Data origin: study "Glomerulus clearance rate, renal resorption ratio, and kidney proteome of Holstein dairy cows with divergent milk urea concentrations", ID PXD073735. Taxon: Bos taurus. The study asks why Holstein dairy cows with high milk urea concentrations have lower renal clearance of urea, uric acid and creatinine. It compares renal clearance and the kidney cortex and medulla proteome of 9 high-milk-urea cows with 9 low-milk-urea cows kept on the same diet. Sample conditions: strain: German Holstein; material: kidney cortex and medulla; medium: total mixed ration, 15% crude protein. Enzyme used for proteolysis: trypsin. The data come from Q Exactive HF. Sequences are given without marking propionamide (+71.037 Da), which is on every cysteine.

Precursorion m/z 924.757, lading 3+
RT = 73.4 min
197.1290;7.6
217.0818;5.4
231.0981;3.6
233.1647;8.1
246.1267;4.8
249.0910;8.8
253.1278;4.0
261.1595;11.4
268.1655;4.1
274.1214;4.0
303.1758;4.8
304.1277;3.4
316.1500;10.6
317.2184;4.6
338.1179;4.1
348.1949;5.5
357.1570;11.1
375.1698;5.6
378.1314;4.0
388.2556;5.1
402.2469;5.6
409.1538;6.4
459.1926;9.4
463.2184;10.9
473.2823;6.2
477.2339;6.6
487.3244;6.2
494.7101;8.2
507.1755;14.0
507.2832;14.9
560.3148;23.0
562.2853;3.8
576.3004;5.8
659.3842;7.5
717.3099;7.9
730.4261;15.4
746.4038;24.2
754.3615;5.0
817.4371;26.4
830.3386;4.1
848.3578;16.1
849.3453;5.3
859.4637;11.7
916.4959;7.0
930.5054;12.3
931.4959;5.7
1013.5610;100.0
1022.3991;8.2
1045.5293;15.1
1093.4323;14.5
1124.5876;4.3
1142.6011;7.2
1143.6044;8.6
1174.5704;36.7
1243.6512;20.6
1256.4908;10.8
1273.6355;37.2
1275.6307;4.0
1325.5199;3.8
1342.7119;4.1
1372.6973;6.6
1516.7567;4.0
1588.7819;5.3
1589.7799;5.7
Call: M(ox)TEEPLMCAYCVTEPVAGSDVAGIK
Conf.: 99%
Not ruled out: nothing close
Modified residues: oxidation on M1
Elemental formula: C117H190N28O41S4
Share of listed intensity explained: 55%
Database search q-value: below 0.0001
Protein: Medium-chain specific acyl-CoA dehydrogenase, mitochondrial (ACADM, Q3SZB4)
Residues: 149-173
Protein's organism: Bos taurus
Neutral mass: 2771.249 Da
Order taken from the database: M1-T2, P5-L6, G18-D20, G23-K25
Peak annotations: y11 1013.5610, y9 817.4371, y8 746.4038, y13 1243.6512, b7 848.3578, y11(2+) 507.2832, b9 1093.4323, b4 507.1755, int(CVT-H2O) 357.1570, b10 1256.4908, b2 249.0910, y12 M+1 1143.6044, b8 1022.3991, b6 717.3099, int(PV) 197.1290, y12 1142.6011, y10 916.4959, int(CAY) 409.1538, y5 487.3244, int(CVT) 375.1698, y4 388.2556, int(CV-CO) 246.1267, y3 317.2184, y12-H2O 1124.5876, int(PVA) 268.1655, y14 1342.7119, int(YC) 338.1179, b7-H2O 830.3386, int(CV) 274.1214, b3 378.1314, y15 1516.7567, int(TE) 231.0981
Probable co-eluting peptide: IFSEVVEDAEAVSAVQR (2+, m/z 924.97): b2 261.1595, y2 303.1758, y3 402.2469, y4 473.2823, b4 477.2339, y5 560.3148, b5 576.3004, y6 659.3842, y8 859.4637, y10 1045.5293, y11 1174.5704, y12 1273.6355, y13 1372.6973, y15 1588.7819